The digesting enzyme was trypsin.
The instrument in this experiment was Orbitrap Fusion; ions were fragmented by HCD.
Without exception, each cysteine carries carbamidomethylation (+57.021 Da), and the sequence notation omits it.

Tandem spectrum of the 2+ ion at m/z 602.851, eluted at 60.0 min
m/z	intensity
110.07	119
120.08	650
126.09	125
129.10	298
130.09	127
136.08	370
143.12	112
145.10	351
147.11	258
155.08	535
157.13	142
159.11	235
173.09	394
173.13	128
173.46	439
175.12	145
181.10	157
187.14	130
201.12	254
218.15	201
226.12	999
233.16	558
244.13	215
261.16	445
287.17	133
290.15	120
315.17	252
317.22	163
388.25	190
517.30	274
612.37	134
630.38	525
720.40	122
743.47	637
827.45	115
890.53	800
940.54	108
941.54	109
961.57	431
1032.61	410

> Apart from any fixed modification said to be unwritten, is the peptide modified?
Negative.

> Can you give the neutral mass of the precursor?
The neutral mass is 1203.687 Da, from (m/z − 1.00728) × 2.

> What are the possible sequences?
ATAAFLLEAVAK, 99%

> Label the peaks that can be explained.
120.08 = Imm-F; 129.10 = y1-H2O; 130.09 = y1-NH3; 145.10 = a2; 147.11 = y1; 155.08 = b2-H2O; 173.09 = b2; 201.12 = y2-NH3; 218.15 = y2; 226.12 = b3-H2O; 233.16 = int(FL-CO); 244.13 = b3; 261.16 = int(FL); 287.17 = a4; 290.15 = int(AAF); 315.17 = b4; 317.22 = y3; 388.25 = y4; 517.30 = y5; 612.37 = y6-H2O; 630.38 = y6; 743.47 = y7; 890.53 = y8; 961.57 = y9; 1032.61 = y10

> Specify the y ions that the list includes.
y1, y2, y3, y4, y5, y6, y7, y8, y9 and y10.